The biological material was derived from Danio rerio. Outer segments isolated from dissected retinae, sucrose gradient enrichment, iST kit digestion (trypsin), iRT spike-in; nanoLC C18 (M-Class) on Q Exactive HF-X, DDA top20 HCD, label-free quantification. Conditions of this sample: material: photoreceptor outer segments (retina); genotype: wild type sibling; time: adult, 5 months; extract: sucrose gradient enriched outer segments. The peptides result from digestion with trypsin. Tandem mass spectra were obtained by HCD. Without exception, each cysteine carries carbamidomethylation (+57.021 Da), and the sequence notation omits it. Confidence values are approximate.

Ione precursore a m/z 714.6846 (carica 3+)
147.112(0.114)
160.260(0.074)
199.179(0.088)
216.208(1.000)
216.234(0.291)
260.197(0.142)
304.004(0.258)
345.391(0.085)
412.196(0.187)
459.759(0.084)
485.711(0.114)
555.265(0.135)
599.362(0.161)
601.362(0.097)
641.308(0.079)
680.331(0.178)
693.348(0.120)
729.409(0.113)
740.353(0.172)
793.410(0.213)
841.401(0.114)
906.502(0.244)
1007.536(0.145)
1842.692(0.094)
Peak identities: 147.112 = y1 +K; 260.197 = y2 +L; 680.331 = y6; 793.410 = y7 +L; 906.502 = y8 +L; 1007.536 = y9 +T; 555.265 = b5; 740.353 = b7 +GQ; 841.401 = b8 +T; 729.409 = y7-CH4SO; 693.348 = y12-NH3++; 412.196 = b8-H2O++; 485.711 = b9-H2O++
Suggested sequence: HGFNVGQTM[+15.9949]FTLLM[+15.9949]TGDLK - confident
Calculated monoisotopic mass: 2141.0285 Da
Mass error: +1.6 ppm
Share of listed intensity explained: 46%
Source protein: Phosphodiesterase (pde6a, Q800E7)
Organism: Danio rerio
Precursor neutral mass: 2141.032 Da